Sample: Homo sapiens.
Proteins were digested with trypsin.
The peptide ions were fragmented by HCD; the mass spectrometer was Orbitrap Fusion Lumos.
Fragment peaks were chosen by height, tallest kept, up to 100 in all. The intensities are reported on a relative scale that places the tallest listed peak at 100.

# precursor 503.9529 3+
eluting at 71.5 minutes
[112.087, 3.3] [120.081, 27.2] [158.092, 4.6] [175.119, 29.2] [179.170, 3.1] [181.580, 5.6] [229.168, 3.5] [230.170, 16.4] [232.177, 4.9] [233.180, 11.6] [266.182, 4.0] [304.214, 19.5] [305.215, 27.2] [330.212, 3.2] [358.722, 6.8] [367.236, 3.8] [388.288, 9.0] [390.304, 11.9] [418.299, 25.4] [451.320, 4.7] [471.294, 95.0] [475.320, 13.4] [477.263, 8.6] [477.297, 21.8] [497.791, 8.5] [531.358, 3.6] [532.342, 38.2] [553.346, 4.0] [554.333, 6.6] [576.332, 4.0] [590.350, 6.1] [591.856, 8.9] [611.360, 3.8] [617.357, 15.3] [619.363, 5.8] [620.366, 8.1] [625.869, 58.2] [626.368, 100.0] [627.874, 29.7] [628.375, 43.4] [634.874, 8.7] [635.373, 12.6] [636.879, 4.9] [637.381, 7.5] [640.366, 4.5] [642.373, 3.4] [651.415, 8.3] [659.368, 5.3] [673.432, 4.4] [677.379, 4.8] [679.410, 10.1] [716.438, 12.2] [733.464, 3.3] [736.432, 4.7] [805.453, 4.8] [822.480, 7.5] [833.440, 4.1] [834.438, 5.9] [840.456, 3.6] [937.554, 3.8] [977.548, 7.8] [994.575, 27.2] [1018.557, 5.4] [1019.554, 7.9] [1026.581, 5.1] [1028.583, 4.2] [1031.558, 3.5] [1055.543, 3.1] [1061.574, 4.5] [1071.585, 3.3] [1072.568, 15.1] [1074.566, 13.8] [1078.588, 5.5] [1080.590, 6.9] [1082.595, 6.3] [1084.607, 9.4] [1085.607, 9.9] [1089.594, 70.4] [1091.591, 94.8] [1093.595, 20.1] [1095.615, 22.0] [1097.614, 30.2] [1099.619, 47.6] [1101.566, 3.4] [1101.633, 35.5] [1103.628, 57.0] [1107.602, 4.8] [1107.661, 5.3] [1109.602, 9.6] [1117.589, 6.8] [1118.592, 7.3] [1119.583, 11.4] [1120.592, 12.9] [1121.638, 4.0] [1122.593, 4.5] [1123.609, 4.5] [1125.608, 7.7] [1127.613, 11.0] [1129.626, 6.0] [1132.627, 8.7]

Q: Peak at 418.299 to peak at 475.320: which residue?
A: gap=57.021; residue=glycine (G); residue mass=57.021

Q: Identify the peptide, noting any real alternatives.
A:
- [TMTpro]-LGGFGS[Phospho]K[TMTpro]R, very strong

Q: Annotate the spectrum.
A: 175.119: y1+; 304.214: y2++; 418.299: b1+; 475.320: b2+; 532.342: b3+; 679.410: b4+; 736.432: b5+; 158.092: y1-NH3+; 733.464: y4-H3PO4+; 367.236: y4-H3PO4++; 937.554: y6-H3PO4+; 994.575: y7-H3PO4+; 497.791: y7-H3PO4++; 805.453: b6-H3PO4+; 659.368: b7-H2O++; 390.304: a1+; 651.415: a4+; 471.294: p-H3PO4+++; 112.087: R-NH3 immonium; 120.081: F immonium; 305.215: intact tag

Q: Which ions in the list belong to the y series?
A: y1 and y2.

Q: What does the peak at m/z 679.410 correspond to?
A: m/z 679.410 corresponds to b4+, i.e. the first 4 residues (LGGF), charge 1+.

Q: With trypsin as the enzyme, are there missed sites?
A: Missed cleavage count: 1; located after K7.

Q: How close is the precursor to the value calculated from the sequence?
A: Error +0.5 ppm vs. calculated m/z 503.9527.